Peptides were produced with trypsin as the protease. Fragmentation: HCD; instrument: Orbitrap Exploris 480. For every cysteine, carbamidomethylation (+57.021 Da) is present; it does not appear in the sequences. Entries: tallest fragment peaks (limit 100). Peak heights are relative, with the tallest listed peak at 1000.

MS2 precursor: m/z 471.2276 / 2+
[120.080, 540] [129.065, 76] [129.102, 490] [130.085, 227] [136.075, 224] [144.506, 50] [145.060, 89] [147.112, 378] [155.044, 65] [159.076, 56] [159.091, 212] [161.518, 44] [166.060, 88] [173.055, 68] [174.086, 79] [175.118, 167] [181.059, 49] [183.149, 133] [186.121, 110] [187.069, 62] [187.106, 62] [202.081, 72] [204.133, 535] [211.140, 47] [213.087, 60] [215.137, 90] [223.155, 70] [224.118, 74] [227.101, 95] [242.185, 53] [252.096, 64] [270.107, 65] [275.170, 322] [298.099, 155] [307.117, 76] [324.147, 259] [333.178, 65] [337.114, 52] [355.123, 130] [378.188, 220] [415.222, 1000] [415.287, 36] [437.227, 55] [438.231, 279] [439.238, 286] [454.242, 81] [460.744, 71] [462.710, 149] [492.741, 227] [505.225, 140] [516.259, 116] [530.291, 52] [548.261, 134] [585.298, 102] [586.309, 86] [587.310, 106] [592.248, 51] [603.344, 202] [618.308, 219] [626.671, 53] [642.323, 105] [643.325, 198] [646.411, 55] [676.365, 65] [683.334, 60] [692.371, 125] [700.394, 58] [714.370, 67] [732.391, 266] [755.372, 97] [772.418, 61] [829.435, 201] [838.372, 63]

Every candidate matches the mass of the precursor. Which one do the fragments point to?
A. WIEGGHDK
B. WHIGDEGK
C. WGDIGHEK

B = WHIGDEGK.

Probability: 99%
Ion assignments: y1-H2O 129.102, y1-NH3 130.085, y1 147.112, immonium W 159.091, y2-NH3 187.106, y2 204.133, b2 324.147, y3 333.178, y7(2+) 378.188, b3 437.227, precursor-NH3(2+) 462.710, y5 505.225, y6 618.308, y7 755.372